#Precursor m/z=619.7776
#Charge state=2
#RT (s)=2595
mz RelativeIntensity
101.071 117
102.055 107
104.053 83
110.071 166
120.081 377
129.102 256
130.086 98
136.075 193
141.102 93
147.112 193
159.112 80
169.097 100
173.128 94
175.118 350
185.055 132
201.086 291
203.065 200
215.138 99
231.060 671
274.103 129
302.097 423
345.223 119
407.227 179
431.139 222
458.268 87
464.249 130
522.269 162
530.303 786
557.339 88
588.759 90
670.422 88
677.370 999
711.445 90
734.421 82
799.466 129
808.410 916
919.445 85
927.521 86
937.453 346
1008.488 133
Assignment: DDAEMFGQAVR
Confidence in the match: high
Formula: C51H79N15O19S
Calculated mass: 1237.5397 Da
Mass error: +0.7 ppm
Share of listed intensity explained: 70%
Bonds covered: 7 of 10
Fragment ions:
ion	m/z
immonium Q	101.07
immonium E	102.06
immonium M	104.05
immonium F	120.08
y1	175.12
AE internal	201.09
a2	203.07
b2	231.06
a3	274.10
b3	302.10
y3	345.22
b4	431.14
y5	530.30
y6	677.37
y7	808.41
y8-H2O	919.45
y8	937.45
y9	1008.49

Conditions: The sample analysed here came from Actinia fragacea. Sample details: material: nematocysts; extract: SDT buffer protein extract, trypsin digest. The protease here was trypsin. Measured on Q Exactive HF.